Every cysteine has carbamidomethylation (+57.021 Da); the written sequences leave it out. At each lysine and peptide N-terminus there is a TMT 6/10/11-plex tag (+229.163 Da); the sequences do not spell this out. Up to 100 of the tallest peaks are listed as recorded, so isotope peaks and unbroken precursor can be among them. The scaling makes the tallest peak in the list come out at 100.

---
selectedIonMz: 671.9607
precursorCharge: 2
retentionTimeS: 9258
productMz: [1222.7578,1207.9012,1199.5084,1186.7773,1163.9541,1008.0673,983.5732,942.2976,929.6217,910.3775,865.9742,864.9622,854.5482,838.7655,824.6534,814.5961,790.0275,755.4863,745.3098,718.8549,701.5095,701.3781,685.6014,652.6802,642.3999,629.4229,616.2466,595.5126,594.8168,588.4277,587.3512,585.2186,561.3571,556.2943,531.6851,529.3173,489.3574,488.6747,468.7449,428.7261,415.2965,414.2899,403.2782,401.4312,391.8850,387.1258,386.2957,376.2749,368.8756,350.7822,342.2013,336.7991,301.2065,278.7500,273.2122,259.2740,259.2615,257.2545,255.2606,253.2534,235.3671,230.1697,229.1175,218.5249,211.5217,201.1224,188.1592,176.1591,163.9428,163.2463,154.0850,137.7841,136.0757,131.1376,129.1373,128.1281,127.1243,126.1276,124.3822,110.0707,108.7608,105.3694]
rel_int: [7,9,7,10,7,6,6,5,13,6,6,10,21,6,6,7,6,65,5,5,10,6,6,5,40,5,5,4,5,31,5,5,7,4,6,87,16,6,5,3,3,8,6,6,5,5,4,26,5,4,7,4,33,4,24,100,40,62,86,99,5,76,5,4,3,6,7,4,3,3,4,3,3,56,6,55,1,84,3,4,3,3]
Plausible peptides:
#1 AIDLLVIK (very high)
Theoretical neutral mass: 1341.9001 Da | Precursor error: +5.0 ppm | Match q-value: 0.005 | Observed mass: 1341.907 Da | Residues whose order the peaks leave open: none
Peaks accounted for: reporter at 126.1276, reporter at 127.1243, reporter at 128.1281, reporter at 129.1373, reporter at 131.1376, cleaved tag at 230.1697, a1+ at 273.2122, b1+ at 301.2065, int IDL at 342.2013, y1+ at 376.2749, a2+ at 386.2957, b2+ at 414.2899, b2+ isotope at 415.2965, y2+ at 489.3574, b3+ at 529.3173, y3+ at 588.4277, b4+ at 642.3999, y4+ at 701.5095, b5+ at 755.4863, y5+ at 814.5961, b6+ at 854.5482, y6+ at 929.6217

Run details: Sampled organism(s): Mytilus galloprovincialis. Sample conditions: run type: fraction series; material: hemocytes; tmt mix: 5 control and 5 Vibrio splendidus infected pools; fraction: high pH fraction 7. The digest was prepared with trypsin. Measured on LTQ Orbitrap Elite.